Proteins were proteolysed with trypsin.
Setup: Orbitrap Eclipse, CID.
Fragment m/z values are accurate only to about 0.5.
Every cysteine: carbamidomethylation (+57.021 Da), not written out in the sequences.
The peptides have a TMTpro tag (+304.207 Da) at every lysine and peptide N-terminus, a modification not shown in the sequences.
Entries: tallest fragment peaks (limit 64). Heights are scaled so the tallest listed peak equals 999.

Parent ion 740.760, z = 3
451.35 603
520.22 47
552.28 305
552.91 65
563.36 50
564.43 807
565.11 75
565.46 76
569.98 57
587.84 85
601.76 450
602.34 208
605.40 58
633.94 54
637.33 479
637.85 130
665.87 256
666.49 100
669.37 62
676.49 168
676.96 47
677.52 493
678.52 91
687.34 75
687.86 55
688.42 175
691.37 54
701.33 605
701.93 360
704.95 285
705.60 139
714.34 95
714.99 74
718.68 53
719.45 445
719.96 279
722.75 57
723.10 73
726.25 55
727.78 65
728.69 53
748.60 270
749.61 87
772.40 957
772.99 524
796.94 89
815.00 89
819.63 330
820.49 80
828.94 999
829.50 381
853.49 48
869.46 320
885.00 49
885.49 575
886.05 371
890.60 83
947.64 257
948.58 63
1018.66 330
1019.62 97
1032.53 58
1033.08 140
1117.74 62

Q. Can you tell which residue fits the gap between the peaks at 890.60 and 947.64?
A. Measured gap 57.04 versus residue mass 57.02: a match to glycine (G).

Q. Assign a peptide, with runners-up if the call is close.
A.
1. GTSM(ox)ATPHVAGAAAILK, very high

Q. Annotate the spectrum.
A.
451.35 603 y1
520.22 47 unassigned
552.28 305 b8(2+)
552.91 65 unassigned
563.36 50 unassigned
564.43 807 y2
565.11 75 unassigned
565.46 76 unassigned
569.98 57 unassigned
587.84 85 unassigned
601.76 450 b9(2+)
602.34 208 unassigned
605.40 58 unassigned
633.94 54 unassigned
637.33 479 b10(2+)
637.85 130 unassigned
665.87 256 b11(2+)
666.49 100 unassigned
669.37 62 a4
676.49 168 y11(2+)
676.96 47 unassigned
677.52 493 y3
678.52 91 y3 isotope
687.34 75 unassigned
687.86 55 unassigned
688.42 175 unassigned
691.37 54 unassigned
701.33 605 b12(2+)
701.93 360 unassigned
704.95 285 unassigned
705.60 139 unassigned
714.34 95 unassigned
714.99 74 unassigned
718.68 53 unassigned
719.45 445 unassigned
719.96 279 unassigned
722.75 57 unassigned
723.10 73 unassigned
726.25 55 unassigned
727.78 65 unassigned
728.69 53 unassigned
748.60 270 y4
749.61 87 y4 isotope
772.40 957 b14(2+)
772.99 524 unassigned
796.94 89 unassigned
815.00 89 unassigned
819.63 330 y5
820.49 80 y5 isotope
828.94 999 b15(2+)
829.50 381 unassigned
853.49 48 unassigned
869.46 320 b6
885.00 49 unassigned
885.49 575 b16(2+)
886.05 371 unassigned
890.60 83 y6
947.64 257 y7
948.58 63 unassigned
1018.66 330 y8
1019.62 97 y8 isotope
1032.53 58 unassigned
1033.08 140 unassigned
1117.74 62 y9

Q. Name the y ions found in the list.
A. y1, y2, y3, y4, y5, y6, y7, y8, y9 and y11.

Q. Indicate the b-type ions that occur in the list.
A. b6, b8, b9, b10, b11, b12, b14, b15 and b16.

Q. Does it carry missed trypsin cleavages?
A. Count: 0.

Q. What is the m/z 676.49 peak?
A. The signal at m/z 676.49 is annotated y11(2+): the last 11 residues (PHVAGAAAILK), charge 2+.